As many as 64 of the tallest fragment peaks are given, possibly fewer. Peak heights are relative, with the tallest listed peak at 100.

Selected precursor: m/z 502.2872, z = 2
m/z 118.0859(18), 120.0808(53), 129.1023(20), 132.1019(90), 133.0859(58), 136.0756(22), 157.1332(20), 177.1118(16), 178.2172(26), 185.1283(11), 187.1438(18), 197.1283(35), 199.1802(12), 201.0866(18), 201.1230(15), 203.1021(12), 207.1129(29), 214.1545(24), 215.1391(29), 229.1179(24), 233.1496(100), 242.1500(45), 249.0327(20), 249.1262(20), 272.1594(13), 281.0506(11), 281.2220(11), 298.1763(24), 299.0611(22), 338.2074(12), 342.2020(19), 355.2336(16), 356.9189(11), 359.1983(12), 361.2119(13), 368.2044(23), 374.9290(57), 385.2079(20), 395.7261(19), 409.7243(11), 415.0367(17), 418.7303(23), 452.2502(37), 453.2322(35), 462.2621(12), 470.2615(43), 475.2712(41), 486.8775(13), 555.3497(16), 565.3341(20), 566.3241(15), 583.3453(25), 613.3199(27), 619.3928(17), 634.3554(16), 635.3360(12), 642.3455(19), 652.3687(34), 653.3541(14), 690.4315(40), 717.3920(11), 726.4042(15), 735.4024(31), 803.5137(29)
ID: QLIDLSTTL
Confidence: 99%
Modified residues: none; Calculated monoisotopic mass: 1002.5597 Da; Matched intensity: 36%; Source protein: Lysosomal cobalamin transporter ABCD4 (ABCD4, O14678); Location: 326-334; Species: Homo sapiens
Fragment ions: y1+ = 132.1019, a2+ = 214.1545, y2-H2O+ = 215.1391, y2+ = 233.1496, b2+ = 242.1500, b3-NH3+ = 338.2074, int(LID) = 342.2020, b3+ = 355.2336, b4-H2O+ = 452.2502, b4-NH3+ = 453.2322, b4+ = 470.2615, a5+ = 555.3497, b5-H2O+ = 565.3341, b5-NH3+ = 566.3241, b5+ = 583.3453, b6-H2O+ = 652.3687, b6-NH3+ = 653.3541

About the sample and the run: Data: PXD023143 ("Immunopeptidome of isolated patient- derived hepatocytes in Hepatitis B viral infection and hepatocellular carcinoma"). The sample analysed here came from Homo sapiens. Sample details: extract: HLA-I bound peptides (immunoprecipitation). The peptides were analyzed without enzymatic digestion. Fragmentation: HCD; instrument: Orbitrap Fusion Lumos.